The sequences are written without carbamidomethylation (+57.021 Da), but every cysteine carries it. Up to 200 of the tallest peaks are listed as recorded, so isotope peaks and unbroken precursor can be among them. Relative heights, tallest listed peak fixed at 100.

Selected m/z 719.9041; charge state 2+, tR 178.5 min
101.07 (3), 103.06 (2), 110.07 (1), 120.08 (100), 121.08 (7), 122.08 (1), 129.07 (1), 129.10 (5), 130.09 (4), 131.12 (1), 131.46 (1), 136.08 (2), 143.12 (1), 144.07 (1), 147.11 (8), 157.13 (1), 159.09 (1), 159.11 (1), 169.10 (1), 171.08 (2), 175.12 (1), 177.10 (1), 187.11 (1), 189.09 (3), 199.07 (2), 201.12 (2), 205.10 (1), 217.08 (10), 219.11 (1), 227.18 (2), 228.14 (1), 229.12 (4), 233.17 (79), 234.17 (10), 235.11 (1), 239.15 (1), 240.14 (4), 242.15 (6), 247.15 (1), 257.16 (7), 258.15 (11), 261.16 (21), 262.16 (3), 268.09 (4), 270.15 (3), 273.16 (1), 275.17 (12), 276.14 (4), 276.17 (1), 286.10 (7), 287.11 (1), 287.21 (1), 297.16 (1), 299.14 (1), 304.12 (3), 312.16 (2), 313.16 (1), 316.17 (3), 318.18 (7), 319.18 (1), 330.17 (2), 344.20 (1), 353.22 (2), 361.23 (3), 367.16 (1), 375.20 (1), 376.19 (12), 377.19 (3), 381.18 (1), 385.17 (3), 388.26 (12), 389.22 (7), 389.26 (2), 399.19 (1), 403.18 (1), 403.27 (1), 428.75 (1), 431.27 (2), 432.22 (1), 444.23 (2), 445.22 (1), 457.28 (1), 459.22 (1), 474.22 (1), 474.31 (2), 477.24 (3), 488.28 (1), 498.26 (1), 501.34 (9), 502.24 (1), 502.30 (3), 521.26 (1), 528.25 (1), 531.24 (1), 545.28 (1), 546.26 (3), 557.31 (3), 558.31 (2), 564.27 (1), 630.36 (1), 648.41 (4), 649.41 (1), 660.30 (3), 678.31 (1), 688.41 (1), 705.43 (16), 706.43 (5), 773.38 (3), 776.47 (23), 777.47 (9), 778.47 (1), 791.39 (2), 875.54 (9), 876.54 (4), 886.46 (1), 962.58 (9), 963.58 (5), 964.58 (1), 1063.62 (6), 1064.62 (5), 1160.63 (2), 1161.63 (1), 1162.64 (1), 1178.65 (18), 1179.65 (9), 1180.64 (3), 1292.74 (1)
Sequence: FLDTSVAGFLLQK
Conf.: almost certain
Theoretical neutral mass: 1437.7868 Da; Share of listed intensity explained: 88%; Bonds covered: 11 of 12; Neutral mass: 1437.794 Da; Order not shown by the fragments: F1-L2
Peak annotations: 147.11 [y1], 275.17 [y2], 388.26 [y3], 501.34 [y4], 648.41 [y5], 705.43 [y6], 353.22 [y6++], 776.47 [y7], 875.54 [y8], 962.58 [y9], 1063.62 [y10], 1178.65 [y11], 261.16 [b2], 376.19 [b3], 477.24 [b4], 564.27 [b5], 791.39 [b8], 129.10 [y1-H2O], 130.09 [y1-NH3], 257.16 [y2-H2O], 258.15 [y2-NH3], 1160.63 [y11-H2O], 459.22 [b4-H2O], 546.26 [b5-H2O], 773.38 [b8-H2O], 233.17 [a2], 129.07 [internal-AG], 159.11 [internal-SV-CO], 169.10 [internal-SV-H2O], 171.08 [internal-TS-H2O], 177.10 [internal-GF-CO], 187.11 [internal-SV], 189.09 [internal-TS], 199.07 [internal-DT-H2O], 201.12 [internal-LD-CO], 205.10 [internal-GF], 217.08 [internal-DT], 227.18 [internal-LL], 228.14 [internal-VAG], 229.12 [internal-LD], 242.15 [internal-LQ], 276.14 [internal-AGF], 286.10 [internal-DTS-H2O], 304.12 [internal-DTS], 318.18 [internal-GFL], 389.22 [internal-AGFL], 403.18 [internal-DTSV], 431.27 [internal-GFLL], 502.30 [internal-FLLQ], 101.07 [immonium Q], 120.08 [immonium F], 121.08 [immonium F iso1], 234.17 [a2 iso1], 262.16 [b2 iso1], 276.17 [y2 iso1], 287.11 [internal-DTS-H2O iso1], 319.18 [internal-GFL iso1], 377.19 [b3 iso1], 389.26 [y3 iso1], 649.41 [y5 iso1], 706.43 [y6 iso1], 777.47 [y7 iso1], 778.47 [y7 iso2], 876.54 [y8 iso1], 963.58 [y9 iso1], 964.58 [y9 iso2], 1064.62 [y10 iso1], 1161.63 [y11-H2O iso1], 1162.64 [y11-H2O iso2], 1179.65 [y11 iso1], 1180.64 [y11 iso2]

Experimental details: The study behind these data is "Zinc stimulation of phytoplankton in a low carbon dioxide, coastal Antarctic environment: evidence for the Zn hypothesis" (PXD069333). Sample details: organism: marine phytoplankton community (marine metagenome); material: seawater particulate biomass on GFF filter; setting: coastal Antarctic surface ocean, shipboard incubation; treatment: iron + zinc. Proteins were digested with trypsin. Recorded on Orbitrap Fusion.